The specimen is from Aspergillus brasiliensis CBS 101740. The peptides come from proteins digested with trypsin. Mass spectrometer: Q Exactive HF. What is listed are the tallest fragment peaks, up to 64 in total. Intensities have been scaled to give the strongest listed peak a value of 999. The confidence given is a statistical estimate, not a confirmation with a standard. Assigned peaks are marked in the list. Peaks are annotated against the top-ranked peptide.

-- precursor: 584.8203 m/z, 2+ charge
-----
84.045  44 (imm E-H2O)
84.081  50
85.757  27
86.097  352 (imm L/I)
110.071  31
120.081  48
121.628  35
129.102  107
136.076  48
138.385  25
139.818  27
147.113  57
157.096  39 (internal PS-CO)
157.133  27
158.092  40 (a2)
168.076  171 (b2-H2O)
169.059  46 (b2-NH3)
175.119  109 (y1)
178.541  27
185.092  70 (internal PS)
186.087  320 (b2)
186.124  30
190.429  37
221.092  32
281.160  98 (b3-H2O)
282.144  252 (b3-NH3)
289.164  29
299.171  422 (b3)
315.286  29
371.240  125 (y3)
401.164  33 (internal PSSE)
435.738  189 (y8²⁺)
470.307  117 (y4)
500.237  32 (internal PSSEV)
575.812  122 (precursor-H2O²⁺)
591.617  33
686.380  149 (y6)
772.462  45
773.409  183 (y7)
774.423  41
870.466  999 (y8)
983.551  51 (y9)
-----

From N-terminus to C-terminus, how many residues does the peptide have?
It contains 11 residues.

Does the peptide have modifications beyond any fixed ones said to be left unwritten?
No, none.

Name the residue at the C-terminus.
Arginine, R.

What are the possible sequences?
QGLPSSEVPVR
Confidence: 99%

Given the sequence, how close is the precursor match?
Computed m/z 584.8197, giving +1.1 ppm error.

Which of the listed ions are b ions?
b2 and b3.